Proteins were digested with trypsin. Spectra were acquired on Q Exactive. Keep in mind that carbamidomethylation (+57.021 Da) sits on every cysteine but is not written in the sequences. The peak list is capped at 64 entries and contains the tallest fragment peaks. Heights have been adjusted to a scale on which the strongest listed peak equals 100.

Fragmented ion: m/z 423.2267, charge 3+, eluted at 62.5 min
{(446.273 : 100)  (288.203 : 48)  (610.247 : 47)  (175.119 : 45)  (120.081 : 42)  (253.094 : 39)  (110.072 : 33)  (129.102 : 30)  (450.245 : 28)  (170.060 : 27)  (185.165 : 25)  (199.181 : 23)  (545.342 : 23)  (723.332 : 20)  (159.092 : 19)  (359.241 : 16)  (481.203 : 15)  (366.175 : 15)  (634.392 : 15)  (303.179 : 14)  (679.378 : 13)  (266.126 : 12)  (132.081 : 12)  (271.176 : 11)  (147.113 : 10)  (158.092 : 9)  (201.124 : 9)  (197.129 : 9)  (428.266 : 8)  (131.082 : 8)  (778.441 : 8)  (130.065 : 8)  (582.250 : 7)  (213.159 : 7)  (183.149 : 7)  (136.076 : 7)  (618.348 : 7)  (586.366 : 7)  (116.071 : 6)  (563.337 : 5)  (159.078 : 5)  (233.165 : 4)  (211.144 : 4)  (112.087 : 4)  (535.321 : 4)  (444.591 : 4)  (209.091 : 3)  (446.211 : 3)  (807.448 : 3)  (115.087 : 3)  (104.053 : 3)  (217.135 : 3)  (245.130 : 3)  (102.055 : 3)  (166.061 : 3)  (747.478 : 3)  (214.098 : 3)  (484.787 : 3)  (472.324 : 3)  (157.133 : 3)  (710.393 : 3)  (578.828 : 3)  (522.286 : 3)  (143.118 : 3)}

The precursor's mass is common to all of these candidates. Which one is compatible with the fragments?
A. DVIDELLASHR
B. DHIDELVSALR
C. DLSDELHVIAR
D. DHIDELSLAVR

Answer B: DHIDELVSALR. Count of matched b and y ions: 1 for A, 10 for B, 2 for C and 7 for D.

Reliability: firm, 99%
What each peak is: y1 = 175.119, y2 = 288.203, y3 = 359.241, y4 = 446.273, y5 = 545.342, b2 = 253.094, b3 = 366.175, b4 = 481.203, b5 = 610.247, b6 = 723.332, y1-NH3 = 158.092, y2-NH3 = 271.176, y4-H2O = 428.266, b8-H2O 2+ = 446.211, a5 = 582.250, int. SA-CO = 131.082, int. SA = 159.078, int. LV-CO = 185.165, int. LV = 213.159, Imm-E = 102.055, Imm-H = 110.072, Imm-R-NH3 = 112.087